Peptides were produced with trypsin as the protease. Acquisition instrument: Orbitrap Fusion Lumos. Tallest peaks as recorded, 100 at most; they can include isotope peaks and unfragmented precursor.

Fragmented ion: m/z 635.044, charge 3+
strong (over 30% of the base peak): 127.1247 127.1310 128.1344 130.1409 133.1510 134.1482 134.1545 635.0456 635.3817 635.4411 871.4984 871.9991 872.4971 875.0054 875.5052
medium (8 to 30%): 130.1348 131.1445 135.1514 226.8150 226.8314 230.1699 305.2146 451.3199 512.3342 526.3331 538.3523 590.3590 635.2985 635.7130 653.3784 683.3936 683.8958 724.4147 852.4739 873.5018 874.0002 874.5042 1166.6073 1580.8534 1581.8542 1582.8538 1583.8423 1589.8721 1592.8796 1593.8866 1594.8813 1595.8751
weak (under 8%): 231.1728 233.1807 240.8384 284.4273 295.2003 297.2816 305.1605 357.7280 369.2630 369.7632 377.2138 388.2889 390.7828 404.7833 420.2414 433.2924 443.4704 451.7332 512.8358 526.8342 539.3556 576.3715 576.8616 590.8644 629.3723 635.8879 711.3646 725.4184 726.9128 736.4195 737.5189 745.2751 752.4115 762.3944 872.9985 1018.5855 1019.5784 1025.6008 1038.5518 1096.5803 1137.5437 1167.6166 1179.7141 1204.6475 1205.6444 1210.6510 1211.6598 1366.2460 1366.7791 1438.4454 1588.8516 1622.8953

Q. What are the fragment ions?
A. [(127.1247, "tag reporter"), (127.1310, "tag reporter"), (128.1344, "tag reporter"), (130.1348, "tag reporter"), (130.1409, "tag reporter"), (131.1445, "tag reporter"), (133.1510, "tag reporter"), (134.1482, "tag reporter"), (134.1545, "tag reporter"), (135.1514, "tag reporter"), (305.2146, "intact tag"), (369.2630, "b1++"), (369.7632, "b1++ M+1"), (404.7833, "b2++"), (433.2924, "b3++"), (451.3199, "y1"), (526.3331, "b4++"), (526.8342, "b4++ M+1"), (538.3523, "y2"), (539.3556, "y2 M+1"), (590.3590, "b5++"), (590.8644, "b5++ M+1"), (629.3723, "precursor-NH3+++"), (635.0456, "precursor+++"), (653.3784, "y3"), (683.3936, "b7++"), (683.8958, "b7++ M+1"), (724.4147, "y4"), (725.4184, "y4 M+1"), (726.9128, "b8++"), (737.5189, "b1"), (852.4739, "y5"), (1038.5518, "y6"), (1166.6073, "y8"), (1167.6166, "y8 M+1"), (1179.7141, "b5")]

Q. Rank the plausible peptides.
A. (tmtpro)-K(tmtpro)AGWQADSK(tmtpro), secure